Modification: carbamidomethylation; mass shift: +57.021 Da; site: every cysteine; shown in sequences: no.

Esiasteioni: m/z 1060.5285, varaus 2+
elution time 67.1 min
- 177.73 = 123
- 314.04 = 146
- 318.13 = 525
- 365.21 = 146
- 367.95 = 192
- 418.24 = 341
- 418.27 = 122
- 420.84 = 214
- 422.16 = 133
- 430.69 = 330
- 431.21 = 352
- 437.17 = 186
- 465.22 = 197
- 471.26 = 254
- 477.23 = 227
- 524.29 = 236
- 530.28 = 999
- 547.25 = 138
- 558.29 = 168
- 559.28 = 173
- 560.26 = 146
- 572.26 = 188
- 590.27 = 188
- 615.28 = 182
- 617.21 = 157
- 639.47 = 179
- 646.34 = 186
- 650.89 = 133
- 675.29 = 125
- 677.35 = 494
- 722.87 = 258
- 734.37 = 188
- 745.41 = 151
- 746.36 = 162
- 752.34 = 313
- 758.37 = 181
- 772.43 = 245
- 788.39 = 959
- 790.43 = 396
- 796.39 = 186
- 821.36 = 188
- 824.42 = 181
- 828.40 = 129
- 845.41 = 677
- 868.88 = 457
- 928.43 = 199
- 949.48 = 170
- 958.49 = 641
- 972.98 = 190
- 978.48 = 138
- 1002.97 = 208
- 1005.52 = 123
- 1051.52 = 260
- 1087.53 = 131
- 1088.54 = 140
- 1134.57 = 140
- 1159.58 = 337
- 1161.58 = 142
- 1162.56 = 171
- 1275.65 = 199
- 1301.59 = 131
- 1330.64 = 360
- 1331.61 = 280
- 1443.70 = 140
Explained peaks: 318.13 [b3], 418.24 [y4], 431.21 [b4], 530.28 [b5], 677.35 [b6], 772.43 [b7-H2O], 788.39 [y8], 790.43 [b7], 845.41 [y9], 958.49 [y10], 1051.52 [precursor-H2O++], 1087.53 [y11], 1088.54 [y11 isotope], 1134.57 [a11], 1162.56 [b11], 1275.65 [b12], 1330.64 [y14], 1443.70 [y15]
Proposed peptide: TSELVFLGDAELGPASDGVSR 99%
Modified residues: none
Theoretical neutral mass: 2119.0433 Da
Mass error: -0.4 ppm
Intensity explained: 45%
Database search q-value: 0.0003

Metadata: Species of origin: Arabidopsis thaliana. Recorded for this sample: material: flower buds; treatment: pull-down with RFP-Trap; extract: formaldehyde cross-linked RFP-Trap immunoprecipitate. The digest was prepared with trypsin. The spectra were recorded on timsTOF Pro 2.